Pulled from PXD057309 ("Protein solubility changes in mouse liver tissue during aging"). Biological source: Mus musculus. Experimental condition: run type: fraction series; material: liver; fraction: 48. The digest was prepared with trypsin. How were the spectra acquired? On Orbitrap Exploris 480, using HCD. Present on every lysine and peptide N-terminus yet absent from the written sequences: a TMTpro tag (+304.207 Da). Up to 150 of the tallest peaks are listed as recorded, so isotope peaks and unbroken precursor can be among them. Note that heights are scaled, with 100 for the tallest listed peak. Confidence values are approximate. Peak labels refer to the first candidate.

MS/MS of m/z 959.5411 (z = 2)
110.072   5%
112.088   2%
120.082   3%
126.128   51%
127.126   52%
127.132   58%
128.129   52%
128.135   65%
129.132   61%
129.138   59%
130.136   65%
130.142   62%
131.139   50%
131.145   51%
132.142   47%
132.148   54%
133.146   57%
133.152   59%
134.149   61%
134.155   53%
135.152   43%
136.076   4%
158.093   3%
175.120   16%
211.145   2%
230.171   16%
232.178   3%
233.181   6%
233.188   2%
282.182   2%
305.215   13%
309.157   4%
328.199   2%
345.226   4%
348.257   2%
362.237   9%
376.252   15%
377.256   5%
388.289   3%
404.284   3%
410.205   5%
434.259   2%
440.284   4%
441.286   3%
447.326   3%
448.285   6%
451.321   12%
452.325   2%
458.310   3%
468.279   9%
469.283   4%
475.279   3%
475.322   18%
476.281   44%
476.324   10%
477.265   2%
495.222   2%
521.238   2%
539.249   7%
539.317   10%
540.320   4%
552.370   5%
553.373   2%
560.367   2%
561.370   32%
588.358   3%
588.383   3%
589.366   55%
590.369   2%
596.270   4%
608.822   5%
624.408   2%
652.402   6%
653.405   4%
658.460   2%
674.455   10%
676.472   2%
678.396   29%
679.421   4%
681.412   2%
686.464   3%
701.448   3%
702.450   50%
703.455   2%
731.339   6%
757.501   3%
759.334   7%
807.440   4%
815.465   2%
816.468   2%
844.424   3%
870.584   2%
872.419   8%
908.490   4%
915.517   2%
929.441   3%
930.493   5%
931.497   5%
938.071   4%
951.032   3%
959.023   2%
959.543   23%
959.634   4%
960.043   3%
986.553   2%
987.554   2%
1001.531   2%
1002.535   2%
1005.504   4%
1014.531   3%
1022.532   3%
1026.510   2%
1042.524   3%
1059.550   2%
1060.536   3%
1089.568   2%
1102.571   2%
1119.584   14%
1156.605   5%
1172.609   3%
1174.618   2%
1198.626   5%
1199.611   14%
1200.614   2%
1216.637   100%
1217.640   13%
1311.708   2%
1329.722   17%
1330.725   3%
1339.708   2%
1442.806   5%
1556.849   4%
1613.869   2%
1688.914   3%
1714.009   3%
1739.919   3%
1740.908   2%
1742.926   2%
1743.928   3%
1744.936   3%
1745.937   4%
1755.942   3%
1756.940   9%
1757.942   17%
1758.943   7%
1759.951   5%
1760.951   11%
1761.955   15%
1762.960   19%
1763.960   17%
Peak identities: 175.120 [y(1)], 345.226 [y(3)], 458.310 [y(4)], 678.396 [y(6)], 807.440 [y(7)], 908.490 [y(8)], 1022.532 [y(9)], 1119.584 [y(10)], 1216.637 [y(11)], 608.822 [y(11)++], 1329.722 [y(12)], 1442.806 [y(13)], 1556.849 [y(14)], 362.237 [b(1)], 476.281 [b(2)], 589.366 [b(3)], 702.450 [b(4)], 158.093 [y(1)-NH3], 328.199 [y(3)-NH3], 1005.504 [y(9)-NH3], 1198.626 [y(11)-H2O], 1199.611 [y(11)-NH3], 1311.708 [y(12)-H2O], 1613.869 [b(13)-NH3], 448.285 [a(2)], 561.370 [a(3)], 674.455 [a(4)], 951.032 [p-NH3++], 959.543 [p++], 211.145 [int. LP], 309.157 [int. PPN], 410.205 [int. PPNT], 539.249 [int. PPNTE], 596.270 [int. PPNTEG], 112.088 [imm(R-NH3)], 136.076 [imm(Y)], 305.215 [tag ion], 126.128 [reporter], 127.126 [reporter], 127.132 [reporter], 128.129 [reporter], 128.135 [reporter], 129.132 [reporter], 129.138 [reporter], 130.136 [reporter], 130.142 [reporter], 131.139 [reporter], 131.145 [reporter], 132.142 [reporter], 132.148 [reporter], 133.146 [reporter], 133.152 [reporter], 134.149 [reporter], 134.155 [reporter], 135.152 [reporter], 590.369 [b(3) isotope], 703.455 [b(4) isotope], 960.043 [p++ isotope], 1200.614 [y(11)-NH3 isotope], 1217.640 [y(11) isotope], 1330.725 [y(12) isotope]
Suggested sequence: GNILPPNTEGYIGIR [0.99]
Modifications: only the fixed ones
Theoretical neutral mass: 1917.0645 Da
Mass error: +1.7 ppm
Share of listed intensity explained: 79%
Cleavages seen: 12 of 14
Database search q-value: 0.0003
From protein: Acyl-coenzyme A synthetase ACSM1, mitochondrial (Acsm1, Q91VA0)
Protein positions: 401-415
Organism: Mus musculus
Observed mass: 1917.068 Da
Order not shown by the fragments: G10-Y11, G13-I14